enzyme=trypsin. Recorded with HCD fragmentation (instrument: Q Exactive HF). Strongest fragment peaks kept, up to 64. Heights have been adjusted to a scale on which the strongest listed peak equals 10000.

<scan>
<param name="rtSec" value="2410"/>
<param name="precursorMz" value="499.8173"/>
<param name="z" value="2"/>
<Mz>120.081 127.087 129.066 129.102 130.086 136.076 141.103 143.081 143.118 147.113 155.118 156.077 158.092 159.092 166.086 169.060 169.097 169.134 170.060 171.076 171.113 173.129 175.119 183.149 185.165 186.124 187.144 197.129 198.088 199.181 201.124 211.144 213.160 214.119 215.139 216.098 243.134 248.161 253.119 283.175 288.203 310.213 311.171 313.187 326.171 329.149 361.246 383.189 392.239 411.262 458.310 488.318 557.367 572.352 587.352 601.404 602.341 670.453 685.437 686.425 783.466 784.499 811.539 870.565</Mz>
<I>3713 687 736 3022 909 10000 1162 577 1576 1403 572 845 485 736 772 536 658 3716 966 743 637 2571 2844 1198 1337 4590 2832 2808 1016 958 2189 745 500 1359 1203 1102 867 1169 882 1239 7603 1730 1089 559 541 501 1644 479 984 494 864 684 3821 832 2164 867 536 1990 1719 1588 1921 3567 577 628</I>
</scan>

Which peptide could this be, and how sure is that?
GASLLPVLTK
Conf.: 99%

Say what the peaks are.
129.066 (b2), 129.102 (y1-H2O), 130.086 (y1-NH3), 147.113 (y1), 198.088 (b3-H2O), 216.098 (b3), 248.161 (y2), 311.171 (b4-H2O), 361.246 (y3), 557.367 (y5), 670.453 (y6), 870.565 (y8)

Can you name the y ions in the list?
y1, y2, y3, y5, y6 and y8.